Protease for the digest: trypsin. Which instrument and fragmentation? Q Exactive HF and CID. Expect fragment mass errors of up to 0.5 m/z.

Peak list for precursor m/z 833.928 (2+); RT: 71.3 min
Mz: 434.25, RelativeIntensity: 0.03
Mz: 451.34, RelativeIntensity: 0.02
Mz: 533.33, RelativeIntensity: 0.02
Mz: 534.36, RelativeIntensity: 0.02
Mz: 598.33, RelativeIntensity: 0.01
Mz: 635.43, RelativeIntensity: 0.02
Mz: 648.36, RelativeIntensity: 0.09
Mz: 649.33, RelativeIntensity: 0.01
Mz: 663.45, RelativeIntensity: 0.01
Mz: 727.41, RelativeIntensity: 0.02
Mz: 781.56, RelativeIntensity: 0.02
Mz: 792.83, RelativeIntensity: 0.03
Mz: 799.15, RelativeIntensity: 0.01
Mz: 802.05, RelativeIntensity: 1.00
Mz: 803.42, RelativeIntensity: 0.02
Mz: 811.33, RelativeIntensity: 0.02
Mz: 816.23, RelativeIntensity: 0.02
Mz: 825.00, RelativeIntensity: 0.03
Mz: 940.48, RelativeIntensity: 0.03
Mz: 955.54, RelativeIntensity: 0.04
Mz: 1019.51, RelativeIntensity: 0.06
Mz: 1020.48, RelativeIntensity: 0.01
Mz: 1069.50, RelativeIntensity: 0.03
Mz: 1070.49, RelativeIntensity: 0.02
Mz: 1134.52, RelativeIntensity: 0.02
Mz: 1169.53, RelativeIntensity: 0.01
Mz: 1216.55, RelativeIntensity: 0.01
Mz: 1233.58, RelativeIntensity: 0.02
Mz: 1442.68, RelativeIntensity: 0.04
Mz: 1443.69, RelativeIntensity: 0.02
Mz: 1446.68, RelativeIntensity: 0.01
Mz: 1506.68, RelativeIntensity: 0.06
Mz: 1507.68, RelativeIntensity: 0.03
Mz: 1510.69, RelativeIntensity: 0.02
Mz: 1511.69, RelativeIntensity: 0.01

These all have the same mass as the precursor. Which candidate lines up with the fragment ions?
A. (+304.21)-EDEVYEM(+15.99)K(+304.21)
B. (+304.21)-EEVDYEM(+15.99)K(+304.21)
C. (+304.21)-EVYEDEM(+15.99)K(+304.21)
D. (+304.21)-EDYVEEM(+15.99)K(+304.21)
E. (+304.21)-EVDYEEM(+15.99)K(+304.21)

E.

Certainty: 0.99
Fragment annotation: y1 451.34, b2 533.33, y2 598.33, b3 648.36, b3 isotope 649.33, y3 727.41, prec-H2O^2 825.00, b5 940.48, y5 1019.51, y5 isotope 1020.48, b6 1069.50, b6 isotope 1070.49